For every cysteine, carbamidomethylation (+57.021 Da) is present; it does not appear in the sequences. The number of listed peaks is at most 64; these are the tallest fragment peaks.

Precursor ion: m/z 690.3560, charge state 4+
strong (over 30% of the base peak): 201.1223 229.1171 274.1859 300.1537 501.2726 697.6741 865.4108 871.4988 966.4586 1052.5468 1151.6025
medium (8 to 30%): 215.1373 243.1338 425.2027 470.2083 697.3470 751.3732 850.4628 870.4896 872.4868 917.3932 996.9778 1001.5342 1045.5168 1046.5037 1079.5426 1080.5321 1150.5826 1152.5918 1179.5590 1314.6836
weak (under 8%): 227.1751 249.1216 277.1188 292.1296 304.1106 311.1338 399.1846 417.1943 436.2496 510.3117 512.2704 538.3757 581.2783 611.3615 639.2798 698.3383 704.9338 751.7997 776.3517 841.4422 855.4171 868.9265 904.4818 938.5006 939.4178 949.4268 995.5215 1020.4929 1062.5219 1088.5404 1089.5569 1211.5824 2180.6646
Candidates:
* QAELLLPGAEFHHYVGGPTETHVVR with an M+1 precursor	medium
* Q(deam)AELLLPGAEFHHYVGGPTETHVVR	very low
Protein: Tripeptidyl-peptidase 1 (TPP1, O14773)
Location: 128-152
Taxon: Homo sapiens
Identified fragments, taking the likeliest candidate: 274.1859 (y2); 1052.5468 (y10); 1151.6025 (y11); 1045.5168 (y19++); 697.3470 (y19+++); 425.2027 (b4-NH3); 996.9778 (y18++); 1152.5918 (b11-NH3); 1314.6836 (y12); 311.1338 (b3-H2O); 510.3117 (y4); 841.4422 (y7); 995.5215 (y9); 938.5006 (y8); 611.3615 (y5)

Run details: Source organism: Homo sapiens. Recorded for this sample: material: urine; method: MStern blot, Q Exactive, 75 min gradient, DDA. Digestion: trypsin. Tandem mass spectra were obtained by HCD.